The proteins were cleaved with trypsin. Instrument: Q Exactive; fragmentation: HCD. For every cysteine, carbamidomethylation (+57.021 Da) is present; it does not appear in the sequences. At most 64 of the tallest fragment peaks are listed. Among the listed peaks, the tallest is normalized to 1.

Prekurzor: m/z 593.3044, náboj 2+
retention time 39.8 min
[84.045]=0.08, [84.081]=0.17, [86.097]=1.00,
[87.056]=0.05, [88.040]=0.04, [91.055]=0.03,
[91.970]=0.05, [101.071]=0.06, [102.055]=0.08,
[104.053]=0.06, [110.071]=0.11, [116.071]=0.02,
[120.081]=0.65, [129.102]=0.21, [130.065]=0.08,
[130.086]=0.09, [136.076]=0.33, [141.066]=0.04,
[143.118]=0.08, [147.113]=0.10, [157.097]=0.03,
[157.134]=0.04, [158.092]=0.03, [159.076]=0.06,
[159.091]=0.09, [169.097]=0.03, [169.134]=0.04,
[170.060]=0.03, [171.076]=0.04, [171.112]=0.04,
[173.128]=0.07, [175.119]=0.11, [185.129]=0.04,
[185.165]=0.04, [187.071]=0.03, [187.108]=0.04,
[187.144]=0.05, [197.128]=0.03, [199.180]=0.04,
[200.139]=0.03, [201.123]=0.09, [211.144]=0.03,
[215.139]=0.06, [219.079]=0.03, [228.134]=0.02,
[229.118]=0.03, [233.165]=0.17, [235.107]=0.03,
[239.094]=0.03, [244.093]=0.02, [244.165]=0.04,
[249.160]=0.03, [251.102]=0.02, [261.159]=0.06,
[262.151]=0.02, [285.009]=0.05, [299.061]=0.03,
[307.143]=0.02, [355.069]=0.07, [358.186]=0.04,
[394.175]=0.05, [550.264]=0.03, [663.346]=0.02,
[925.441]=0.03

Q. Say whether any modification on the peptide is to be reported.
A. Modifications to report: none.

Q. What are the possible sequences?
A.
1) FLFDLGVSCK: 99%

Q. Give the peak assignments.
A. {"Imm-L/I": 86.10, "Imm-F": 120.08, "y1-H2O": 129.10, "a2": 233.17, "Imm-K-NH3": 84.08, "y1": 147.11, "internal DL-CO": 201.12, "y1-NH3": 130.09, "internal LG-CO": 143.12, "b2": 261.16, "y3": 394.18, "internal LG": 171.11, "internal VS": 187.11, "Imm-D": 88.04, "y5": 550.26, "y8": 925.44, "internal DL": 229.12, "internal VS-H2O": 169.10, "internal GV": 157.10, "y6": 663.35, "y2": 307.14}

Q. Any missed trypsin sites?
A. No missed cleavages.

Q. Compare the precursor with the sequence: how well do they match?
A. From the calculated m/z, 593.3023, an error of +3.6 ppm follows.

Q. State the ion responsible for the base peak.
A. The peak at m/z 86.097 is assigned to Imm-L/I, which represents the immonium ion of leucine or isoleucine.

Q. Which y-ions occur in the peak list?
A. y1, y2, y3, y5, y6 and y8.